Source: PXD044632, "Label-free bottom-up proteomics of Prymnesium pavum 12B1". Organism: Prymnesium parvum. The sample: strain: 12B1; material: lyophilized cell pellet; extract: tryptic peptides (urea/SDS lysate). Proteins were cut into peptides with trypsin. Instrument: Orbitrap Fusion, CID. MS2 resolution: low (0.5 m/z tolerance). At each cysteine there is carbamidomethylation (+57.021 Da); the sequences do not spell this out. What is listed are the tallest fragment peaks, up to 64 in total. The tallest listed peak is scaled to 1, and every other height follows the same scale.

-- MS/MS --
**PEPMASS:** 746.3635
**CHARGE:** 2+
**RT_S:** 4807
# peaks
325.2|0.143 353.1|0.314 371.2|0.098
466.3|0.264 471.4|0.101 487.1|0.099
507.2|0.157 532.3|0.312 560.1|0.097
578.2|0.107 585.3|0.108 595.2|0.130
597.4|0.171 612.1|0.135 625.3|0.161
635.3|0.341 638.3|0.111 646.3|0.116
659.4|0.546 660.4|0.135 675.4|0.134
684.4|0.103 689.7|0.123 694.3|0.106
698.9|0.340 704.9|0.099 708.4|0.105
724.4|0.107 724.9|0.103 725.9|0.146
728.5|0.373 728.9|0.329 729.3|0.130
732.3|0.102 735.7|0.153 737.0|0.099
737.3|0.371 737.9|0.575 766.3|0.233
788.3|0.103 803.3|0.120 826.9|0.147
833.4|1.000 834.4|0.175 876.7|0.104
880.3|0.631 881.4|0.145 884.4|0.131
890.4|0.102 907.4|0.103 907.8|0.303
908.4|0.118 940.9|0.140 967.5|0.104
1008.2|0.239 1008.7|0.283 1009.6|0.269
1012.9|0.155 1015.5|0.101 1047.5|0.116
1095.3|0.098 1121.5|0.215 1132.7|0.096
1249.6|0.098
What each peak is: 353.1: b4-H2O, 371.2: b4, 507.2: y4, 578.2: y5, 595.2: b6-NH3, 625.3: y12^2, 635.3: y6, 708.4: b7-H2O, 737.3: precursor-H2O^2, 766.3: y7, 880.3: y8, 881.4: y8 M+1, 1121.5: y10, 1249.6: y12
Candidate: EIGALQNMGACLSK 0.99
Mods: only the fixed ones
Molecular formula: C61H106N18O21S2
Theoretical neutral mass: 1490.7221 Da
Precursor error: -6.5 ppm
Protein's organism: Prymnesium parvum
Observed mass: 1490.712 Da